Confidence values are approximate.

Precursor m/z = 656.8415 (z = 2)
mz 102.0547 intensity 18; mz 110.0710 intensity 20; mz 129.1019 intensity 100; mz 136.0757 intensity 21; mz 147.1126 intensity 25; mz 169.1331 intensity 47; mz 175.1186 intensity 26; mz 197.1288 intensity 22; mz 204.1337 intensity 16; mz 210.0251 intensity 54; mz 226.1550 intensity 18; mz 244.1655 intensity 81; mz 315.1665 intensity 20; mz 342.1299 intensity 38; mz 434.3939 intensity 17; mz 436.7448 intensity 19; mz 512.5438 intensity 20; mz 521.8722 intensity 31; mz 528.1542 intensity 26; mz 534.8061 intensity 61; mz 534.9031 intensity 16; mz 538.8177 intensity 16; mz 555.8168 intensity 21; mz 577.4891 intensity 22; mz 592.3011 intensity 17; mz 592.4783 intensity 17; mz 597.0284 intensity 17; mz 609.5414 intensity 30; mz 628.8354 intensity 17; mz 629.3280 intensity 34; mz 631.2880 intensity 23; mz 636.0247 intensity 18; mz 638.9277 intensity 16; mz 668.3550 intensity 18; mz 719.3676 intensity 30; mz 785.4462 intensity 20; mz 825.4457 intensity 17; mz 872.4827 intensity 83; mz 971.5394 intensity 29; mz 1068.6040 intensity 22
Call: (fo)-SEPVSVQKGEPK
Probability correct: 85%
Not ruled out: S(fo)EPVSVQKGEPK (prob. 5%)
The site of the modification is ambiguous.
Modified residues: formylation on the N-terminus; Error: +1.1 ppm; Explained intensity: 43%; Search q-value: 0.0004; From protein: PDZ and LIM domain protein 5 (Pdlim5, Q8CI51); Location: 90-101; Protein's organism: Mus musculus; Neutral mass: 1311.668 Da
Peak annotations (top candidate):
147.1126 y1
244.1655 y2
785.4462 y7
872.4827 y8
436.7448 y8 2+
1068.6040 y10
534.8061 y10 2+
342.1299 b3
129.1019 y1-H2O
226.1550 y2-H2O
315.1665 internal SVQ
102.0547 imm E

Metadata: The sample is from Mus musculus. Recorded for this sample: material: keratinocytes; genotype: Cre-inducible TurboID-MAP3K1 transgenic. Proteolysis: trypsin. Spectra were recorded on Orbitrap Eclipse using HCD fragmentation.